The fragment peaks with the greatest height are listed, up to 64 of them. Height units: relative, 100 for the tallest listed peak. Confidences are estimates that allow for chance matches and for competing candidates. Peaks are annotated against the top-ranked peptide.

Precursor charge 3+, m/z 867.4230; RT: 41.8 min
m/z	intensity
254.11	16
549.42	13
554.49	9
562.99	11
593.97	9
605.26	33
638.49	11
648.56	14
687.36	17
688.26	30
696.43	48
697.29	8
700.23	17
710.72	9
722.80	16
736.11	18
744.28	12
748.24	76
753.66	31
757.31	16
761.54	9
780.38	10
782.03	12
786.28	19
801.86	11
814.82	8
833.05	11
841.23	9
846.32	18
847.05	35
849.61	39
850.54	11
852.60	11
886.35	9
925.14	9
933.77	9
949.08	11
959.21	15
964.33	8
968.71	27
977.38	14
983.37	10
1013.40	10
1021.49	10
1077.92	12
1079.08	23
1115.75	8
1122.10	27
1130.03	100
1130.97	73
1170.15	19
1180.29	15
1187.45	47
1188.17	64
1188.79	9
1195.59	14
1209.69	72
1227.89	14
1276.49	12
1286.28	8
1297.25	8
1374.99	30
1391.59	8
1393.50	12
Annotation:
y8: 964.33
y10: 1180.29
y12: 1391.59
y12^2: 696.43
y19^2: 1130.03
y19^3: 753.66
y20^2: 1187.45
b7: 786.28
b10: 1209.69
b10^2: 605.26
b12^2: 710.72
b13^2: 761.54
b17^2: 1021.49
b21^2: 1227.89
y12-H2O^2: 687.36
Possible identities: {"LLDPPLHEFM[Oxidation]PNTDEEFEVLAK": 0.90}
Modifications: oxidation on M10 | Formula: C118H178N26O38S | Error: -1.7 ppm | Share of listed intensity explained: 33% | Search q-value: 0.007 | Source protein: Pyruvate, phosphate dikinase (ppdK, A0A136WJ78) | Species: Anaerotignum neopropionicum | Residues the ladder does not order: P4-H7, E8-M10, P11-N12, E15-F17, E18-A21

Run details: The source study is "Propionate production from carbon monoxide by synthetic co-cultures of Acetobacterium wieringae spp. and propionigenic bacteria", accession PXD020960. Organisms in this study: Acetobacterium wieringae and Anaerotignum neopropionicum DSM 3847. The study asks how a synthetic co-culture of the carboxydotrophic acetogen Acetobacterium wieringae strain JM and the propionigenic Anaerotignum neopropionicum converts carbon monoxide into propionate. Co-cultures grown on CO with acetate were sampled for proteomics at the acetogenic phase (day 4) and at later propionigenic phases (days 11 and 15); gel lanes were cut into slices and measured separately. The sample: strain: Acetobacterium wieringae strain JM + Anaerotignum neopropionicum DSM 3847; material: cell pellet; treatment: carbon monoxide with 20 mM acetate; medium: basal medium with 1 mM formate, 0.1 g/L yeast extract, 20 mM acetate, CO/N2/CO2 (50:30:20) headspace; time: day 15; extract: SDS lysate, in-gel trypsin digest; fraction: gel slice 1. Enzyme: trypsin. Spectra were acquired by CID fragmentation; the instrument was LTQ Orbitrap. Fragment m/z values are accurate only to about 0.5.